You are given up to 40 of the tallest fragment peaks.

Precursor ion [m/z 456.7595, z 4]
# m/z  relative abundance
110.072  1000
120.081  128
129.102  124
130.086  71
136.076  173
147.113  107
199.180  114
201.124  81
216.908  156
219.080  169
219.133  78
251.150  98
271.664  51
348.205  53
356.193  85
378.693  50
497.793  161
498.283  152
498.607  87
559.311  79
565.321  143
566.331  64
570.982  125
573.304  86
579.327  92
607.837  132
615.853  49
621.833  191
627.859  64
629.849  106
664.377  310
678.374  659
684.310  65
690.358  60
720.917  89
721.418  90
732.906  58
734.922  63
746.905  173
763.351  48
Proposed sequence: IIQTRRPEYTPIHLS
How sure: 99%
Precursor error: +1.9 ppm
Explained intensity: 52%
Bonds covered: 7 of 14
Protein's organism: Mus musculus
Order not fixed by the main ion series: I2-E8, L14-S15
Marked peaks:
imm H: 110.072
imm Y: 136.076
a2: 199.180
y2-H2O: 201.124
y2: 219.133
internal-IH: 251.150
internal-PIH: 348.205
y3: 356.193
b8++: 497.793
y5: 566.331
y14+++: 570.982
b9++: 579.327
b10++: 629.849
b11++: 678.374
b12++: 734.922

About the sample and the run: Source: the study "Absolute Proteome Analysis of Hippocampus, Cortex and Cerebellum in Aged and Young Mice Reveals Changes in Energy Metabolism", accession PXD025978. The sample is from Mus musculus. The sample: strain: C57BL/10J; extract: SDS lysate, MED FASP LysC and trypsin digest. Enzyme: trypsin. Instrument: Q Exactive HF (fragmentation by HCD).